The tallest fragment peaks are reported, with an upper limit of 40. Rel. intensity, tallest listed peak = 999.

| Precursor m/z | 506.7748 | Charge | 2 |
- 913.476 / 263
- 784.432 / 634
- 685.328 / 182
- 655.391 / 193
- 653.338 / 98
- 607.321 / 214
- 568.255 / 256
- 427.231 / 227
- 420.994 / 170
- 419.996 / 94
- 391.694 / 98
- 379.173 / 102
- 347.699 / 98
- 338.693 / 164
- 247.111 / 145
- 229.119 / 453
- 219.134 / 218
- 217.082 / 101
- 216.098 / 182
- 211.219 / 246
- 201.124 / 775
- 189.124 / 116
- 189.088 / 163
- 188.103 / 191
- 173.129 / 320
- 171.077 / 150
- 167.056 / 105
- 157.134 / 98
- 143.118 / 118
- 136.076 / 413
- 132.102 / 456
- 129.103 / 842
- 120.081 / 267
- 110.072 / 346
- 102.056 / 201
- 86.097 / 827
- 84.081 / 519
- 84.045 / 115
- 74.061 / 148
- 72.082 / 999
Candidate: VEENRGPVL
P(correct): 0.98
Molecular formula: C43H73N13O15 | Calculated mass: 1011.5349 Da | Precursor error: +0.1 ppm | Explained intensity: 46% | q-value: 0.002 | Protein's organism: Homo sapiens | Precursor neutral mass: 1011.535 Da | Residues whose order the peaks leave open: N4-G6
Fragment annotation: y1+ 132.102, y6+ 655.391, y7+ 784.432, y8+ 913.476, b2+ 229.119, b6+ 685.328, b7++ 391.694, a2+ 201.124, Imm-V 72.082, Imm-E-H2O 84.045, Imm-L/I 86.097, Imm-E 102.056

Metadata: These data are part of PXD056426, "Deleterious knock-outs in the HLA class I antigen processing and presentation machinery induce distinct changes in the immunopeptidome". The material is from Homo sapiens. Experimental condition: strain: HAP1; material: cultured cells; extract: HLA class I immunopeptides (W6/32 immunoprecipitation). Digestion: none; peptides measured without protease treatment. Instrument and fragmentation method: Q Exactive HF, HCD.